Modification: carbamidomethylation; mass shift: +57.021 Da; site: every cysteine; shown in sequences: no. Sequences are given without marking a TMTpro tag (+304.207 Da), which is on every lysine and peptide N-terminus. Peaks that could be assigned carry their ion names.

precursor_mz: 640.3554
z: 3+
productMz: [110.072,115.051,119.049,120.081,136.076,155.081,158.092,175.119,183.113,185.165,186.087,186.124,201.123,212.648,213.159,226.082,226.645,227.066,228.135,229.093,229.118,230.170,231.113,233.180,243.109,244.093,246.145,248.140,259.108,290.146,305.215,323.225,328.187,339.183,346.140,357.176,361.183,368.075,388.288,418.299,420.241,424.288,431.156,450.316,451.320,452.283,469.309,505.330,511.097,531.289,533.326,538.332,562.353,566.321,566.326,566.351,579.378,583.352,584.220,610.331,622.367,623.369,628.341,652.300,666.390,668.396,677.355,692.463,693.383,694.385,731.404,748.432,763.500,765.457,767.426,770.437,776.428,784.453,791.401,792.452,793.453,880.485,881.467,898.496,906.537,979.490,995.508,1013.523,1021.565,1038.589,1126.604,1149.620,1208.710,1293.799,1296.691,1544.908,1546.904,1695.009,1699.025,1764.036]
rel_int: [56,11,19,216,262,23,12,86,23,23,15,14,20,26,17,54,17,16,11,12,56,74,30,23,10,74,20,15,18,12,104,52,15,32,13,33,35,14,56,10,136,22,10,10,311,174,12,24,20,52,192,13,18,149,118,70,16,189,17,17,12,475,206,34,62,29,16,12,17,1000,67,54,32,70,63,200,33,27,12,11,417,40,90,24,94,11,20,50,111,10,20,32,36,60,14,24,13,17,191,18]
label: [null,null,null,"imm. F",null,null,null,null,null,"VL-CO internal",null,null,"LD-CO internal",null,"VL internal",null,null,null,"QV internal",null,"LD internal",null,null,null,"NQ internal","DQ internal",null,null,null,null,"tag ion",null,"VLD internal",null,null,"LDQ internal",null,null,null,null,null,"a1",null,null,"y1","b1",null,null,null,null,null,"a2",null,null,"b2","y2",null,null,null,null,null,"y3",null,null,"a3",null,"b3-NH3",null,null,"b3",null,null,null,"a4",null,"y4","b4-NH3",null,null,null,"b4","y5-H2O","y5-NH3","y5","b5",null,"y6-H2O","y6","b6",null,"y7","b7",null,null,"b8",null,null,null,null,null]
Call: FNQVLDQFGDK (0.99)
Modified residues: only the fixed ones | Bond coverage: 10 of 10 | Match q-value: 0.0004 | Protein: 26S proteasome non-ATPase regulatory subunit 3 (PSMD3, A0A9F5MX80) | Position in protein: 362-372 | Protein's organism: Python bivittatus | Neutral mass: 1918.044 Da | Order taken from the database: none

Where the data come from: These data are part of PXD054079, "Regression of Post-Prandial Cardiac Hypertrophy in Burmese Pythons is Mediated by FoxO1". This one is from Python bivittatus. Sample conditions: material: heart ventricle tissue; mixed: pooled feeding timepoints (TMT multiplex). The peptides result from digestion with trypsin. The instrument was Q Exactive HF-X. Fragment peaks have been charge-reduced to 1+ wherever their charge could be determined.